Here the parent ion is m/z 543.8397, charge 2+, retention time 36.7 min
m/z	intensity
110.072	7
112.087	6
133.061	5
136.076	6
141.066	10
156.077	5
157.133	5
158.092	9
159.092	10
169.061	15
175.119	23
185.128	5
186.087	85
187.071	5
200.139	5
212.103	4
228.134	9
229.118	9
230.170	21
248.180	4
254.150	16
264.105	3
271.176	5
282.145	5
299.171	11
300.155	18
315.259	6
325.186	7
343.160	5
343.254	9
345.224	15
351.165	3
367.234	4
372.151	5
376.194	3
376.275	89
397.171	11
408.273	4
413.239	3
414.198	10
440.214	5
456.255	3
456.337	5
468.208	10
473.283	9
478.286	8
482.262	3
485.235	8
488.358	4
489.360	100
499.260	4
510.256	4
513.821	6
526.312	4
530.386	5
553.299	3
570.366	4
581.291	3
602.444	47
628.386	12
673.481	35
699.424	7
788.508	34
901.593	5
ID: ANLDALLK(tmt) (near certain, 99%)
Modified residues: a TMT 6/10/11-plex tag on K8; Monoisotopic mass: 1085.6647 Da; Matched intensity: 70%; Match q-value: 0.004
Explained peaks: 376.275: y1, 489.360: y2, 602.444: y3, 673.481: y4, 788.508: y5, 901.593: y6, 186.087: b2, 299.171: b3, 414.198: b4, 485.235: b5, 169.061: b2-NH3, 282.145: b3-NH3, 397.171: b4-NH3, 468.208: b5-NH3, 581.291: b6-NH3, 158.092: a2, 271.176: a3, 157.133: int. AL-CO, 185.128: int. AL, 187.071: int. DA, 200.139: int. NL-CO, 228.134: int. NL, 229.118: int. LD, 300.155: int. LDA, 343.160: int. NLD, 413.239: int. LDAL, 230.170: tag ion

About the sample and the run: Species: Oceanidesulfovibrio marinus. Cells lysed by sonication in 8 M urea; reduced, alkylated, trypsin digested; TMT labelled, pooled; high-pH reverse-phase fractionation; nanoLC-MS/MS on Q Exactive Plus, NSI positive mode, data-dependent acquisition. Sample details: run type: fraction series; strain: CS1; material: cells. Proteins were cut into peptides with trypsin. The fragmentation method was HCD, and the measurements were made on Q Exactive Plus.